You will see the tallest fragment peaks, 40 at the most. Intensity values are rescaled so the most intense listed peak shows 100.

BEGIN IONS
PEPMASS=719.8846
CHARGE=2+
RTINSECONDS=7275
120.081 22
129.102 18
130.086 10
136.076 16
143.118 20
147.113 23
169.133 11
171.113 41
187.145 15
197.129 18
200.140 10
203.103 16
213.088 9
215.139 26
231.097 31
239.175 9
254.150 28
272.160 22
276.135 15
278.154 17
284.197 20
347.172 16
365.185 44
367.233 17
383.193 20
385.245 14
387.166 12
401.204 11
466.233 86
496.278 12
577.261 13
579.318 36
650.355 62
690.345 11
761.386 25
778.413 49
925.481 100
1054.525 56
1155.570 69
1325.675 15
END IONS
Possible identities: no peptide assigned
Precursor neutral mass: 1437.755 Da

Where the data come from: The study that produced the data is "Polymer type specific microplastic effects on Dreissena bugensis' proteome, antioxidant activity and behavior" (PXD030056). Species: Dreissena rostriformis bugensis. Digestive gland lysed in urea/thiourea/CHAPS buffer, sonicated, reduced, alkylated and trypsin-digested in solution; nano-LC on PepMap C18 (50 cm) with 170 min gradient; Q Exactive HF-X data-dependent acquisition, top 15. Recorded for this sample: material: digestive gland. The protease here was trypsin. Instrument | Q Exactive HF-X.